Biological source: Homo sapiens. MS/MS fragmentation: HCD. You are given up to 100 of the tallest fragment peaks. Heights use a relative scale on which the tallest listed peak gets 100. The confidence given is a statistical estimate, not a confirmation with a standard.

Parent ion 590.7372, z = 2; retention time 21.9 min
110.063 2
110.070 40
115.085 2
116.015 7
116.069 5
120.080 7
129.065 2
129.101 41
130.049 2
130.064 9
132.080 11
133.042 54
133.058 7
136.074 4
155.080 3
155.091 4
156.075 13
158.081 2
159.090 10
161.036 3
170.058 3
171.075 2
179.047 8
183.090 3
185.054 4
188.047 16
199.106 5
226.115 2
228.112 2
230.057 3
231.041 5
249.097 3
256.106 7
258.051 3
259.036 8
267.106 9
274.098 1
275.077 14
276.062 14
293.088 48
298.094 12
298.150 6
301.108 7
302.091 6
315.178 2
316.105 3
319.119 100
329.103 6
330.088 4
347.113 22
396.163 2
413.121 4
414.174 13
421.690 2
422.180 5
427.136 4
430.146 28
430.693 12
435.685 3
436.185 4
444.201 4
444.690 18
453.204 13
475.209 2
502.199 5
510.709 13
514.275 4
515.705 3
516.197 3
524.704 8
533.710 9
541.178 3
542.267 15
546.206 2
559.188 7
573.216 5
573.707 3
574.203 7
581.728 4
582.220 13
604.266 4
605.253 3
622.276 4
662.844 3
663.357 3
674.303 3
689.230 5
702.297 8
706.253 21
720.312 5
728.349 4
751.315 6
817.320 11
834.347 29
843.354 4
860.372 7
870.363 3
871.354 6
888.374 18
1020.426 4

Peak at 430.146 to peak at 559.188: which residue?
For a gap of 129.042, the match is glutamate (E), with residue mass 129.043.

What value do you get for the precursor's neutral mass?
Subtract 1.00728 from the m/z and multiply the result by 2: 1179.460 Da.

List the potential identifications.
C[+57.0215]WKFEHC[+57.0215]N - almost certain

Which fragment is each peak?
ion	m/z
immonium H	110.07
immonium F	120.08
a1	133.04
y1	133.06
immonium W	159.09
int EH-H2O	249.10
int EH	267.11
y2-H2O	275.08
y2-NH3	276.06
y2	293.09
int HC[+57.0215]	298.09
int WK	315.18
a2	319.12
b2-H2O	329.10
b2	347.11
int FEH-H2O	396.16
y3-NH3	413.12
int FEH	414.17
int EHC[+57.0215]	427.14
y3	430.15
b6-H2O²⁺	435.69
b6²⁺	444.69
b3	475.21
y7-NH3²⁺	502.20
b7-H2O²⁺	515.71
b7²⁺	524.70
y4-H2O	541.18
int KFEH	542.27
y4	559.19
int FEHC[+57.0215]	574.20
precursor-H2O²⁺	581.73
precursor-NH3²⁺	582.22
b4-H2O	604.27
b4-NH3	605.25
b4	622.28
y5-NH3	689.23
y5	706.25
b5	751.32
y6-NH3	817.32
y6	834.35
a6	860.37
b6-H2O	870.36
b6-NH3	871.35
b6	888.37
y7	1020.43

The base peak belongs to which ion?
Identity of m/z 319.119: a2 - the first 2 residues (CW), charge 1+, minus CO.

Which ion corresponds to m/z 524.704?
The ion b7²⁺ accounts for m/z 524.704: the first 7 residues (CWKFEHC), charge 2+.

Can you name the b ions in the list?
b2, b3, b4, b5, b6 and b7.